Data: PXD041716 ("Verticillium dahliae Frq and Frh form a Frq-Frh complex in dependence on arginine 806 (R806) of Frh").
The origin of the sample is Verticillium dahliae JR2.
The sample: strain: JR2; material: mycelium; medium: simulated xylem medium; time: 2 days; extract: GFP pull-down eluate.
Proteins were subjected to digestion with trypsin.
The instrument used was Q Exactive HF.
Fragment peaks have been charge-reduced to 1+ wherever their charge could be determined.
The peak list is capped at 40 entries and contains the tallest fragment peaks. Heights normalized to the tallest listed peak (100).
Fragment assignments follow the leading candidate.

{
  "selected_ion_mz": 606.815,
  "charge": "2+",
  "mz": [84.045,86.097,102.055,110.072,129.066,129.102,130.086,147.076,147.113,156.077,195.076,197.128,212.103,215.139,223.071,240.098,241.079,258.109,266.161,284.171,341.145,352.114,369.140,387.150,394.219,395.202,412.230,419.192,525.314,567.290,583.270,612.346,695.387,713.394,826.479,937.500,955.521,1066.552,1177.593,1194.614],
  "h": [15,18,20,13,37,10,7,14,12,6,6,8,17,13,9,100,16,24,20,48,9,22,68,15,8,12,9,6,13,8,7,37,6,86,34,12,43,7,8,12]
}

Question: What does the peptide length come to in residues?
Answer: A total of 10 residues.

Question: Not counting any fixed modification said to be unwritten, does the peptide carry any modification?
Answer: No, there is none to report.

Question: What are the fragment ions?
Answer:
ion	m/z
y1 +K	147.113
y2 +H	284.171
y3 +Q	412.230
y4 +L	525.314
y5 +S	612.346
y6 +T	713.394
y7 +I	826.479
y8 +E	955.521
b2 +EQ	258.109
b3 +E	387.150
y1-H2O	129.102
y1-NH3	130.086
y2-H2O	266.161
y3-H2O	394.219
y3-NH3	395.202
y6-H2O	695.387
y9-NH3	1066.552
b2-H2O	240.098
b2-NH3	241.079
b3-H2O	369.140
b5-H2O	583.270
a1	102.055
int(IT-H2O)	197.128
int(IT)	215.139
immonium E-H2O	84.045
immonium L/I	86.097
immonium H	110.072

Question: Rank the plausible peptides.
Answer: EQEITSLQHK
P(correct): 0.99